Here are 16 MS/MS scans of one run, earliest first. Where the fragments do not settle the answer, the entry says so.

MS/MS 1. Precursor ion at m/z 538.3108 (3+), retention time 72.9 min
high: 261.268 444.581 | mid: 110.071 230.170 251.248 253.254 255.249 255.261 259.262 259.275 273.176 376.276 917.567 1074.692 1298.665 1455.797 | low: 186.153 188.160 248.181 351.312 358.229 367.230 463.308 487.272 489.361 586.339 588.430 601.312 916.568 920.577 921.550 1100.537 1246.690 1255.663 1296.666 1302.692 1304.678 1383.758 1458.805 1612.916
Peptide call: no peptide assigned
Neutral mass: 1611.911 Da

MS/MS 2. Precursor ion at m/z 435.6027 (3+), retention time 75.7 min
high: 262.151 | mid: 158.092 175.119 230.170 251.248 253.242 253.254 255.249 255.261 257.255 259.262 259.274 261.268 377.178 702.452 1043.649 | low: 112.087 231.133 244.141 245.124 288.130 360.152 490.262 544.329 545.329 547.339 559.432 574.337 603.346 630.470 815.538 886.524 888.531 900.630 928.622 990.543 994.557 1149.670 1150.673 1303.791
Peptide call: (+229.16)-K(+229.16)DILN(+0.98)SR
Assignment confidence: high, 99%
Modifications: a TMT 6/10/11-plex tag on the N-terminus, a TMT 6/10/11-plex tag on K1 and deamidation on N5
Elemental formula: C51[13C]8H103N13[15N]2O17
Theoretical neutral mass: 1303.7865 Da
Share of listed intensity explained: 42%
Backbone bonds with an ion: 5 of 6
Neutral mass: 1303.786 Da
Order not shown by the fragments: K1-D2
Peak assignments: immonium R-NH3 at 112.087, y1-NH3 at 158.092, y1 at 175.119, whole tag at 230.170, y2-H2O at 244.141, y2-NH3 at 245.124, y2 at 262.151, y3-NH3 at 360.152, y3 at 377.178, y4 at 490.262, a1 at 559.432, y5 at 603.346, b2 at 702.452, b3 at 815.538, a4 at 900.630, b4 at 928.622, b5 at 1043.649

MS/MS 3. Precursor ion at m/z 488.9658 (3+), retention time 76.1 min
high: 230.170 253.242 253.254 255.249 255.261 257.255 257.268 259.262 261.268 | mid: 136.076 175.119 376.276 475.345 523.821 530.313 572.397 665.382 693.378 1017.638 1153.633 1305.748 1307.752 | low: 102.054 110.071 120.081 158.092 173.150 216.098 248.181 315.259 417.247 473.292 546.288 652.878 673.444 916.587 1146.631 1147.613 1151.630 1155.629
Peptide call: DK(+229.16)GYVTPVK(+229.16)
Assignment confidence: fairly high, 90%
Modifications: a TMT 6/10/11-plex tag on K2 and a TMT 6/10/11-plex tag on K9
Elemental formula: C62[13C]8H115N13[15N]2O18
Theoretical neutral mass: 1463.8754 Da
Share of listed intensity explained: 19%
Backbone bonds with an ion: 7 of 8
Neutral mass: 1463.876 Da
Order not shown by the fragments: D1-K2
Peak assignments: immonium Y at 136.076, whole tag at 230.170, y1 at 376.276, b2 at 473.292, y2 at 475.345, b3 at 530.313, y3 at 572.397, a4 at 665.382, y4 at 673.444, b4 at 693.378

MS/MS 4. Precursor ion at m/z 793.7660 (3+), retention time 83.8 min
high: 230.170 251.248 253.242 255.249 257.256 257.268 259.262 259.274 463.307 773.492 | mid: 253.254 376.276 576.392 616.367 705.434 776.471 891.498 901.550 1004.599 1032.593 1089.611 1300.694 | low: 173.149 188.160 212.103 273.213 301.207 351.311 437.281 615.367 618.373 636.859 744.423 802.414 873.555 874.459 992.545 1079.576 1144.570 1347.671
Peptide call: unidentified
Neutral mass: 2378.276 Da

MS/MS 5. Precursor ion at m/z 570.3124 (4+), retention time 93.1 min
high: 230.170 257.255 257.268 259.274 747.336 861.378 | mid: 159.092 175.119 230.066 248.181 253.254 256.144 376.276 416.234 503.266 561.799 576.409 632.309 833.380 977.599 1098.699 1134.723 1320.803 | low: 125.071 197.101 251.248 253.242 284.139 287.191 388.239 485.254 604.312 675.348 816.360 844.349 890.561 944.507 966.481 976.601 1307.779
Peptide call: no reliable match
Neutral mass: 2277.220 Da

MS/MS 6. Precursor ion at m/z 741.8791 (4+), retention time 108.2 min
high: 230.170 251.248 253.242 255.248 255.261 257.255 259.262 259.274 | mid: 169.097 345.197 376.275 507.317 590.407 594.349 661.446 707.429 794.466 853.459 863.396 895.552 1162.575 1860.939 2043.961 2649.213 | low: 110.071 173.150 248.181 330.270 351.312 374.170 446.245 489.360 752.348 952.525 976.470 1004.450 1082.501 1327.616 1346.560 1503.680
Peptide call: (+229.16)-DTTSNDIQK(+229.16)PEDSC(+57.02)VSLSMK(+229.16) + a sodium ion in place of a proton (+21.982 Da) (site open)
Assignment confidence: fairly high, 90%
Neutral mass: 2963.487 Da
Peak assignments: whole tag at 230.170, b1 at 345.197, y1 at 376.275, b2 at 446.245, y2 at 507.317, y3 at 594.349, y4 at 707.429, y11^2 at 752.348, y5 at 794.466, b6 at 863.396, b7 at 976.470, y11 at 1503.680, y12 at 1860.939

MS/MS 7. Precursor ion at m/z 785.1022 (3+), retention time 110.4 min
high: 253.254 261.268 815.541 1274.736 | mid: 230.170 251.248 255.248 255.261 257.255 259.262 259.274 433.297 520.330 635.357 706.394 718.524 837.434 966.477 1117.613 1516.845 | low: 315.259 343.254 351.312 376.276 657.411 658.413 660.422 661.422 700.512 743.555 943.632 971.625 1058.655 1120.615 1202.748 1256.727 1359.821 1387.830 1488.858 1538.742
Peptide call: (+229.16)-IK(+229.16)N(+0.98)GVSTDIEMAN(+0.98)SGK(+229.16)
Assignment confidence: high, 99%
Modifications: a TMT 6/10/11-plex tag on the N-terminus, a TMT 6/10/11-plex tag on K2, deamidation on N3, deamidation on N13 and a TMT 6/10/11-plex tag on K16
Elemental formula: C92[13C]12H176N21[15N]3O34S
Theoretical neutral mass: 2352.2815 Da
Share of listed intensity explained: 51%
Backbone bonds with an ion: 13 of 15
Neutral mass: 2352.285 Da
Order not shown by the fragments: G4-V5, T7-D8
Peak assignments: whole tag at 230.170, a1 at 315.259, b1 at 343.254, y1 at 376.276, y2 at 433.297, y3 at 520.330, y4 at 635.357, b2 at 700.512, y5 at 706.394, b3 at 815.541, y6 at 837.434, a5 at 943.632, y7 at 966.477, b5 at 971.625, b6 at 1058.655, b8-H2O at 1256.727, b8 at 1274.736, a9 at 1359.821, b9 at 1387.830

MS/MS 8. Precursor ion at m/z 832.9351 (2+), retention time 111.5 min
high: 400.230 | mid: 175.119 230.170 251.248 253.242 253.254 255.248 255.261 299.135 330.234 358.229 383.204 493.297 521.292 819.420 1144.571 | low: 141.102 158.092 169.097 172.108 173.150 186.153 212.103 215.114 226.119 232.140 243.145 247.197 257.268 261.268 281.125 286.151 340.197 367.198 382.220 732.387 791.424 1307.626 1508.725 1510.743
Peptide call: (+229.16)-QYPNSIAFDPAGR
Assignment confidence: medium, 75%
Neutral mass: 1663.856 Da
Peak assignments: internal-PA-CO at 141.102, y1-NH3 at 158.092, internal-PA at 169.097, y1 at 175.119, internal-PN at 212.103, y2-NH3 at 215.114, internal-PAG at 226.119, whole tag at 230.170, y2 at 232.140, internal-PNS-H2O at 281.125, y3-NH3 at 286.151, internal-PNS at 299.135, a1 at 330.234, b1 at 358.229, y4-H2O at 382.220, y4-NH3 at 383.204, y4 at 400.230, a2 at 493.297, b2 at 521.292, b4 at 732.387, a5 at 791.424, b5 at 819.420, y11 at 1144.571, y12 at 1307.626

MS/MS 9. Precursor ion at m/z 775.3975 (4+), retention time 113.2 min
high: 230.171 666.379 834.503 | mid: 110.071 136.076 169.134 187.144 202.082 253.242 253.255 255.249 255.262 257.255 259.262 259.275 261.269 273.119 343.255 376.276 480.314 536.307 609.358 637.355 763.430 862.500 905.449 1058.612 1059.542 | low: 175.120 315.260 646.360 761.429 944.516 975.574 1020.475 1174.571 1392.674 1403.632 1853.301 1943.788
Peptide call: (+229.16)-IHEGPVLTISNAAYNN(+0.98)N(+0.98)DGLHTC(+57.02)K(+229.16)
Assignment confidence: low, 45%
Runners-up: (+229.16)-IHEGPVLTISNAAYN(+0.98)NN(+0.98)DGLHTC(+57.02)K(+229.16), very low, 30%; (+229.16)-IHEGPVLTISN(+0.98)AAYNNN(+0.98)DGLHTC(+57.02)K(+229.16), very low, 15%
Localization is not certain.
Neutral mass: 3097.561 Da
Peak assignments, taking the likeliest candidate: immonium H at 110.071, immonium Y at 136.076, internal-SN at 202.082, whole tag at 230.171, internal-SNA at 273.119, a1 at 315.260, b1 at 343.255, y1 at 376.276, b2 at 480.314, y2 at 536.307, b3 at 609.358, y3 at 637.355, b4 at 666.379, b5 at 763.430, a6 at 834.503, b6 at 862.500, y6 at 944.516, b7 at 975.574, b8-H2O at 1058.612, y7 at 1059.542, y8 at 1174.571, y10 at 1403.632

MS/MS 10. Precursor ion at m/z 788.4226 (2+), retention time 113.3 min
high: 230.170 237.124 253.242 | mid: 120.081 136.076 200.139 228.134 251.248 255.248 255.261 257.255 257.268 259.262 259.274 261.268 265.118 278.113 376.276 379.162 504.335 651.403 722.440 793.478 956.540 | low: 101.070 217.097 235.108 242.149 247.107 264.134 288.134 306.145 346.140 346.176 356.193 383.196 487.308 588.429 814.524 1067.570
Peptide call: TYNLQYAAFQK(+229.16)
Assignment confidence: high, 99%
Modifications: a TMT 6/10/11-plex tag on K11
Elemental formula: C71[13C]4H111N16[15N]O20
Theoretical neutral mass: 1574.8296 Da
Share of listed intensity explained: 58%
Backbone bonds with an ion: 8 of 10
Neutral mass: 1574.831 Da
Order not shown by the fragments: T1-Y2, L4-Q5
Peak assignments: immonium Q at 101.070, immonium F at 120.081, immonium Y at 136.076, internal-NL-CO at 200.139, internal-NL at 228.134, whole tag at 230.170, internal-YA at 235.108, a2 at 237.124, internal-LQ at 242.149, b2-H2O at 247.107, b2 at 265.118, internal-YN at 278.113, internal-YAA at 306.145, internal-NLQ at 356.193, y1 at 376.276, b3 at 379.162, y2-NH3 at 487.308, y2 at 504.335, y3 at 651.403, y4 at 722.440, y5 at 793.478, y6 at 956.540, y7-NH3 at 1067.570

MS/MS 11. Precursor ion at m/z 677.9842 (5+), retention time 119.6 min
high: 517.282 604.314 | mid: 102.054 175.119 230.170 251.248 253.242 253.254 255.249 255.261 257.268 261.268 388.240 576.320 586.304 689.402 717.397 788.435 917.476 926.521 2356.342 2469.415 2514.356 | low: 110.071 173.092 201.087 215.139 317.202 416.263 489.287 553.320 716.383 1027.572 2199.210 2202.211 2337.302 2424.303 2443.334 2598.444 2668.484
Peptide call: no reliable match
Neutral mass: 3384.885 Da

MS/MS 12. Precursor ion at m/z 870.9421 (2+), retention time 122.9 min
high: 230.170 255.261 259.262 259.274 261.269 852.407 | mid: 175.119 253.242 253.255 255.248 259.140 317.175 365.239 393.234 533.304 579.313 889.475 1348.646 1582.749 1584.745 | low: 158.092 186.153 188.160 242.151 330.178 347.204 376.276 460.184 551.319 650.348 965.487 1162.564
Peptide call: (+229.16)-YWASDLQN(+0.98)SVATR
Assignment confidence: high, 98%
Modifications: a TMT 6/10/11-plex tag on the N-terminus and deamidation on N8
Elemental formula: C74[13C]4H118N19[15N]O25
Theoretical neutral mass: 1739.8682 Da
Share of listed intensity explained: 50%
Backbone bonds with an ion: 8 of 12
Neutral mass: 1739.870 Da
Order not shown by the fragments: S4-D5, Q7-N8, S9-V10, A11-T12
Peak assignments: y1-NH3 at 158.092, y1 at 175.119, whole tag at 230.170, y2-NH3 at 259.140, y3-NH3 at 330.178, y3 at 347.204, a1 at 365.239, b1 at 393.234, internal-WASD at 460.184, y5 at 533.304, a2 at 551.319, b2 at 579.313, b3 at 650.348, b5 at 852.407, y8 at 889.475, b6 at 965.487, y11 at 1162.564, y12 at 1348.646

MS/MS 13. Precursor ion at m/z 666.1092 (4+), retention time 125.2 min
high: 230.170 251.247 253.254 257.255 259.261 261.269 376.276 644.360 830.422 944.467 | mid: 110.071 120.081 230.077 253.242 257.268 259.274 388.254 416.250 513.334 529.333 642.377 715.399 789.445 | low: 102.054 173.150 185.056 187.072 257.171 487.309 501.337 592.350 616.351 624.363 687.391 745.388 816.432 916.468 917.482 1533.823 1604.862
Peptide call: (+229.16)-WLDAN(+0.98)NLAEK(+229.16)EEFEHK(+229.16)
Assignment confidence: fairly high, 95%
Modifications: a TMT 6/10/11-plex tag on the N-terminus, deamidation on N5, a TMT 6/10/11-plex tag on K10 and a TMT 6/10/11-plex tag on K16
Elemental formula: C112[13C]12H188N25[15N]3O36
Theoretical neutral mass: 2660.4055 Da
Share of listed intensity explained: 59%
Backbone bonds with an ion: 12 of 15
Neutral mass: 2660.408 Da
Order not shown by the fragments: E9-E12
Peak assignments: immonium E at 102.054, immonium H at 110.071, immonium F at 120.081, internal-DA at 187.072, internal-N(+0.98)N at 230.077, whole tag at 230.170, y2^2 at 257.171, y1 at 376.276, a1 at 388.254, b1 at 416.250, internal-EK(+229.16) at 487.309, a2 at 501.337, y2 at 513.334, b2 at 529.333, internal-EK(+229.16)E at 616.351, y3-H2O at 624.363, y3 at 642.377, b3 at 644.360, internal-AEK(+229.16)E at 687.391, b4 at 715.399, internal-EK(+229.16)EE at 745.388, y4 at 789.445, b5 at 830.422, a6 at 916.468, b6 at 944.467, y8 at 1533.823, y9 at 1604.862

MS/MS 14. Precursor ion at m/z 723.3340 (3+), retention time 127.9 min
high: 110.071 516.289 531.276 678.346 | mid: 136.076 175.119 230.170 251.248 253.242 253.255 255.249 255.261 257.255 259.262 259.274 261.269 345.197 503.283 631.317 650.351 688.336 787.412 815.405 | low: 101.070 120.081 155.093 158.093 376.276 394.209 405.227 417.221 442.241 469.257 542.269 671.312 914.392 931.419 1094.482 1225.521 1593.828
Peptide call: (+229.16)-DWFHQMYNEGN(+0.98)GNGLR
Assignment confidence: high, 99%
Modifications: a TMT 6/10/11-plex tag on the N-terminus and deamidation on N11
Elemental formula: C92[13C]4H135N26[15N]O29S
Theoretical neutral mass: 2166.9744 Da
Share of listed intensity explained: 76%
Backbone bonds with an ion: 11 of 15
Neutral mass: 2166.980 Da
Order not shown by the fragments: N8-E9, G12-L15
Peak assignments: immonium Q at 101.070, immonium H at 110.071, immonium F at 120.081, immonium Y at 136.076, y1-NH3 at 158.093, y1 at 175.119, whole tag at 230.170, b1 at 345.197, y4-NH3 at 442.241, a2 at 503.283, y5 at 516.289, b2 at 531.276, y6 at 631.317, a3 at 650.351, y7-NH3 at 671.312, b3 at 678.346, y7 at 688.336, a4 at 787.412, b4 at 815.405, y9-NH3 at 914.392, y9 at 931.419, y10 at 1094.482, y11 at 1225.521

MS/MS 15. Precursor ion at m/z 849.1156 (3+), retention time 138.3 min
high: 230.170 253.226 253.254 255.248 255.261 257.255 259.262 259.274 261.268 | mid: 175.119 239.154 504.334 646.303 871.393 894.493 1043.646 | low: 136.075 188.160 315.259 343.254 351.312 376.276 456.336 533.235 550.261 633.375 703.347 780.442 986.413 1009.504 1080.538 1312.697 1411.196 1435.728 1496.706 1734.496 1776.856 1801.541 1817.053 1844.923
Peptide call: (+229.16)-WN(+0.98)DK(+229.16)DFSIAN(+0.98)NFEQK(+229.16)
Assignment confidence: low, 45%
Runners-up: (+229.16)-WN(+0.98)DK(+229.16)DFSIANNFEQK(+229.16) with an M+1 precursor, very low, 30%; (+229.16)-WNDK(+229.16)DFSIAN(+0.98)NFEQK(+229.16) with an M+1 precursor, very low, 5%
Either deamidation, or the instrument picked a heavier isotope.
Neutral mass: 2544.325 Da
Peak assignments, taking the likeliest candidate: whole tag at 230.170, y1 at 376.276, y2 at 504.334, y3 at 633.375, b3 at 646.303, y4 at 780.442, y5 at 894.493, y6 at 1009.504, y7 at 1080.538

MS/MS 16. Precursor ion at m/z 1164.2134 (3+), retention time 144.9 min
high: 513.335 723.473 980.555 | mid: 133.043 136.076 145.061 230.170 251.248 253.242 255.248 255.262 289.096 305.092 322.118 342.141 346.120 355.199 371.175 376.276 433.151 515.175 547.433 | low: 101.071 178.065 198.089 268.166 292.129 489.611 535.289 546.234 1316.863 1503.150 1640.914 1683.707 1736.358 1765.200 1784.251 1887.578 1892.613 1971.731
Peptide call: SGC(+57.02)QIC(+57.02)PIGSYQSLQWQDEC(+57.02)IPC(+57.02)PLHK(+229.16)
Assignment confidence: fairly high, 90%
Modifications: carbamidomethylation on C3, carbamidomethylation on C6, carbamidomethylation on C20, carbamidomethylation on C23 and a TMT 6/10/11-plex tag on K27
Elemental formula: C147[13C]4H233N40[15N]O46S4
Theoretical neutral mass: 3489.6141 Da
Share of listed intensity explained: 63%
Backbone bonds with an ion: 8 of 26
Neutral mass: 3489.618 Da
Order not shown by the fragments: S1-G2, C6-I21, P22-C23, P24-L25
Peak assignments: immonium Q at 101.071, immonium C(cam) at 133.043, immonium Y at 136.076, b2 at 145.061, whole tag at 230.170, internal-PIG at 268.166, internal-C(+57.02)Q at 289.096, internal-YQ at 292.129, b3 at 305.092, internal-GC(+57.02)Q at 346.120, internal-PIGS at 355.199, internal-IC(+57.02)P at 371.175, y1 at 376.276, b4 at 433.151, y2 at 513.335, b5 at 546.234, y4 at 723.473, y6 at 980.555

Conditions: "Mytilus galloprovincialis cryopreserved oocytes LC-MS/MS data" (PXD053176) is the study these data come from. The sample material stems from Mytilus galloprovincialis. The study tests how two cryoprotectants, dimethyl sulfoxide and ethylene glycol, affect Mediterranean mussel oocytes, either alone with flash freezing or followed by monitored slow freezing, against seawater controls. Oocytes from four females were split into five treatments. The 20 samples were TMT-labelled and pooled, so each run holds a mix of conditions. Sample details: material: oocytes; multiplexed conditions: seawater control, DMSO 1.5 M, ethylene glycol 1.5 M, each cryoprotectant with flash freezing or monitored slow freezing; fraction: 4. The digestion used trypsin. Instrument used: LTQ Orbitrap Elite.